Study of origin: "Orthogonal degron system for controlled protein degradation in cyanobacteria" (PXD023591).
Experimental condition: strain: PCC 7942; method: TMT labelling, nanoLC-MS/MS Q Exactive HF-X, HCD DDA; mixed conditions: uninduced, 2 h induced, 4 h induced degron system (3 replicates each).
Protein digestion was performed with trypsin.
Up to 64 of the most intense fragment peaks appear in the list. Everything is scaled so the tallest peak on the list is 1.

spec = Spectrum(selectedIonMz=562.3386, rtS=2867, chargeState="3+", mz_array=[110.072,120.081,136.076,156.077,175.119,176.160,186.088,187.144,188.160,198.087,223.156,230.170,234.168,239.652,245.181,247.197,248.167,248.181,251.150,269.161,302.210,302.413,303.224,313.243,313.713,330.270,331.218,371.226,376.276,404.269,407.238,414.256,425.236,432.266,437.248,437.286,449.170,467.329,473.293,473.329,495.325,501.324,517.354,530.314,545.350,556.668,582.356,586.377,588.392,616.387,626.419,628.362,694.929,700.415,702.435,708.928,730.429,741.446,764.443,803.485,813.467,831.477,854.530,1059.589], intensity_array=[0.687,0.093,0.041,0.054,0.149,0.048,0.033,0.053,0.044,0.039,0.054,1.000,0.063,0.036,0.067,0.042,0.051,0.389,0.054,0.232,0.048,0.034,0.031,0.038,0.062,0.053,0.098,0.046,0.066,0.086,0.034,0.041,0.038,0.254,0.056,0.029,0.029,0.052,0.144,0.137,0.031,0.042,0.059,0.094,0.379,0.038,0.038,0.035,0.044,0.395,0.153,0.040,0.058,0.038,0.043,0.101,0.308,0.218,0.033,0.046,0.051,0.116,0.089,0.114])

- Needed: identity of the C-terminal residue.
  L/I (leucine or isoleucine).

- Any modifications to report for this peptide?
  Yes, the peptide is modified: a TMT 6/10/11-plex tag on the N-terminus and a TMT 6/10/11-plex tag on K9.

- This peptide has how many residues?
  A total of 11 residues.

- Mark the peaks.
  269.16 y2 +HL
626.42 y3 +K[+229.1629]
313.71 y3^2
741.45 y4 +D
371.23 y4^2
854.53 y5 +L
331.22 b1 +[+229.1629]-T
432.27 b2 +T
545.35 b3 +L
616.39 b4 +A
730.43 b5 +N
831.48 b6 +T
1059.59 b8 +LD
708.93 b9^2 +K[+229.1629]
251.15 y2-H2O
414.26 b2-H2O
813.47 b6-H2O
700.42 b9-NH3^2
303.22 a1
404.27 a2
517.35 a3
588.39 a4
702.44 a5
803.49 a6
556.67 prec-NH3^3
186.09 int(AN)
467.33 int(K[+229.1629]H-CO)
473.29 int(DK[+229.1629])
495.33 int(K[+229.1629]H)
586.38 int(LDK[+229.1629])
110.07 immonium H
230.17 tag ion

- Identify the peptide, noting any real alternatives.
  [+229.1629]-TTLANTLDK[+229.1629]HL
Match probability: 0.99

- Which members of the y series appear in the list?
  y2, y3, y4 and y5.

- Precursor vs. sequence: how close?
  Calculation gives m/z 562.3381, hence an error of +0.9 ppm.